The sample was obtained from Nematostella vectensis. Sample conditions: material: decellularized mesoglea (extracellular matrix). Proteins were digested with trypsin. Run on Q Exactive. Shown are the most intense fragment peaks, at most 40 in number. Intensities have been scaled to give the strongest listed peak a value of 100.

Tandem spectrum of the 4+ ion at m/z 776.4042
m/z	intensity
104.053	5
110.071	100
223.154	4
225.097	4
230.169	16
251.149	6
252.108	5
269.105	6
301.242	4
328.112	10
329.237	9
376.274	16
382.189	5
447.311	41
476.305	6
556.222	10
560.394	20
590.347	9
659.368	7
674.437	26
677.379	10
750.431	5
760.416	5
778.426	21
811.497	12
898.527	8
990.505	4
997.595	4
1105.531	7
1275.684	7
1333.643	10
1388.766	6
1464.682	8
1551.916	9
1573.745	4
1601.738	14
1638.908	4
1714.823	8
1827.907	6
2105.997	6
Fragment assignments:
376.274 y1
447.311 y2
560.394 y3
674.437 y4
811.497 y5
898.527 y6
997.595 y7
1275.684 y9
1388.766 y10
1638.908 y12
329.237 b1
476.305 b2
590.347 b3
677.379 b4
778.426 b5
990.505 b7
1105.531 b8
1333.643 b10
1464.682 b11
1601.738 b12
1714.823 b13
1827.907 b14
2105.997 b16
659.368 b4-H2O
760.416 b5-H2O
301.242 a1
750.431 a5
1573.745 a12
223.154 int. HL-CO
225.097 int. SH
251.149 int. HL
252.108 int. HN
269.105 int. MH
328.112 int. PDD
382.189 int. MHL
556.222 int. PDDLD
104.053 imm. M
110.071 imm. H
230.169 tag ion
Call: (tmt)-VFNSTPDDLDMHLIYDVSHNIAK(tmt)
Probability correct: 99%
Other possibilities: none found
Monoisotopic mass: 3101.5898 Da | Explained intensity: 98% | Residues whose order the peaks leave open: P6-D7, L9-D10, Y15-D16